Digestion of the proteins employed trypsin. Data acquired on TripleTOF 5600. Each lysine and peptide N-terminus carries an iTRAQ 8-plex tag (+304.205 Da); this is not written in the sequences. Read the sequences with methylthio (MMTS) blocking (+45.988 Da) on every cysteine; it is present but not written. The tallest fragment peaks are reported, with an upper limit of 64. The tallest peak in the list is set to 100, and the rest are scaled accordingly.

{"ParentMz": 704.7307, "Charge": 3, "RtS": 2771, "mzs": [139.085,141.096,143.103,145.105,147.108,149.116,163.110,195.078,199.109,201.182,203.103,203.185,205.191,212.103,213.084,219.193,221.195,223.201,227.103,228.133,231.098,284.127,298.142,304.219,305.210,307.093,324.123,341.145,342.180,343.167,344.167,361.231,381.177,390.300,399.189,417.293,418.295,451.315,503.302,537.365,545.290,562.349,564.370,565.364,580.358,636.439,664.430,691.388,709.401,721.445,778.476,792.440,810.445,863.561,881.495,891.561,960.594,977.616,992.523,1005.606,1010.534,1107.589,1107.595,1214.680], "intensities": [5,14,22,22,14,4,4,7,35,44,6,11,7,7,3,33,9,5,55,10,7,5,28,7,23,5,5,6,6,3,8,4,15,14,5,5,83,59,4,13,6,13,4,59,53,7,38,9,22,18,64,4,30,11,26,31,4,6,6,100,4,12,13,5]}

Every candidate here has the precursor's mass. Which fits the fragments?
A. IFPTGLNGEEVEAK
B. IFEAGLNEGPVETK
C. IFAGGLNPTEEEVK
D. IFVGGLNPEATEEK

(D)
Match counts for b and y ions: 3 for A, 3 for B, 3 for C and 14 for D.

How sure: 0.99
Labelled peaks:
- 451.315: y1
- 580.358: y2
- 709.401: y3
- 810.445: y4
- 881.495: y5
- 1010.534: y6
- 1107.589: y7
- 418.295: b1
- 565.364: b2
- 664.430: b3
- 721.445: b4
- 778.476: b5
- 891.561: b6
- 1005.606: b7
- 562.349: y2-H2O
- 691.388: y3-H2O
- 792.440: y4-H2O
- 992.523: y6-H2O
- 545.290: y7-H2O 2+
- 1214.680: b9-NH3
- 390.300: a1
- 537.365: a2
- 636.439: a3
- 863.561: a6
- 199.109: internal-PE-CO
- 203.103: internal-TE-CO
- 212.103: internal-NP
- 227.103: internal-PE
- 228.133: internal-LN
- 231.098: internal-TE
- 341.145: internal-NPE
- 399.189: internal-PEAT
- 305.210: intact tag